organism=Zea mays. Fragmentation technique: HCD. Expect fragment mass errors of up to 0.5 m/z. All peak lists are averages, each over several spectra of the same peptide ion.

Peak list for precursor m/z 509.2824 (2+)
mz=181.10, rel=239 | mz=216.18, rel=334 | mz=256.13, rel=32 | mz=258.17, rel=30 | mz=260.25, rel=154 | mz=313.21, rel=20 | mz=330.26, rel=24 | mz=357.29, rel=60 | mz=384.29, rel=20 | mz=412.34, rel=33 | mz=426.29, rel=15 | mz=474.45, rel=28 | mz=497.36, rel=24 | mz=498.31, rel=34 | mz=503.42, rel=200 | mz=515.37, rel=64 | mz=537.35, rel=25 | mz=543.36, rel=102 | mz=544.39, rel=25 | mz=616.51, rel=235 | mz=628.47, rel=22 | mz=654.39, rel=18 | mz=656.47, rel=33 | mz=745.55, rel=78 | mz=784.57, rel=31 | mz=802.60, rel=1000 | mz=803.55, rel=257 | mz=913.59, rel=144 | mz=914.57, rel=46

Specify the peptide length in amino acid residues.
Number of residues: 10.

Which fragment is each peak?
260.25 [y2 +LK], 503.42 [y5 +SGV], 616.51 [y6 +L], 745.55 [y7 +E], 802.60 [y8 +G], 216.18 [b2 +SQ], 515.37 [b5 +GEL], 784.57 [y8-H2O], 913.59 [y9-NH3], 256.13 [b3-NH3], 384.29 [b4-H2O], 497.36 [b5-H2O], 498.31 [b5-NH3], 803.55 [y8 isotope], 914.57 [y9-NH3 isotope]

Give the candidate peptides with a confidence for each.
SQGELSGVLK
Probability: 99%
Next best: none close

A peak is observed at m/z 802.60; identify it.
The signal at m/z 802.60 corresponds to y8, namely the last 8 residues (GELSGVLK), charge 1+.